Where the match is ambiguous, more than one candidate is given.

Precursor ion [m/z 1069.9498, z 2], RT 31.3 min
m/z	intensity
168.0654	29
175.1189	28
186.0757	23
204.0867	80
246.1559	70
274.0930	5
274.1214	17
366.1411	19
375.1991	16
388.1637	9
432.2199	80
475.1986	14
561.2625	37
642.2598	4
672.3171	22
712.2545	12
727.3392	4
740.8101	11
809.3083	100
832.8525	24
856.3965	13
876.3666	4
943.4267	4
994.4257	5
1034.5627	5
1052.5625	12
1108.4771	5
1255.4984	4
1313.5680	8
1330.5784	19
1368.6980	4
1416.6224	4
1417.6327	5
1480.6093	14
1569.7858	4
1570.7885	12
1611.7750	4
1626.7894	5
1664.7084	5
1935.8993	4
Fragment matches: 809.3083 y7; 432.2199 y4; 246.1559 y2; 561.2625 y5; 175.1189 y1; 832.8525 y15++; 672.3171 int(PQM[Oxidation]NGK); 1330.5784 b12; 274.1214 b2; 375.1991 y3; 1480.6093 y13; 475.1986 b4; 712.2545 y6; 740.8101 y13++; 388.1637 b3; 1313.5680 b12-NH3; 1664.7084 y15; 1417.6327 y13-CH4SO isotope; 994.4257 y9; 1108.4771 y10; 876.3666 y16++; 642.2598 b6-NH3; 1255.4984 y11; 1416.6224 y13-CH4SO
Interpretation: LC[Carbamidomethyl]NSPSPQM[Oxidation]NGKPC[Trioxidation]EGEAR [90%]
Chemical formula: C82H135N27O34S3 | Calculated monoisotopic mass: 2137.8827 Da | Precursor mass error: +1.1 ppm | Matched intensity: 69% | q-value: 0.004 | From protein: Thrombospondin-1 (THBS1, P07996) | Location: 461-479 | Taxon: Homo sapiens | Neutral mass: 2137.885 Da | Order taken from the database: L1-C2, P5-S6, P7-Q8, G11-K12

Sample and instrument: Sample origin: Homo sapiens. The enzyme used for digestion was trypsin. Instrument and fragmentation method: Q Exactive Plus, HCD.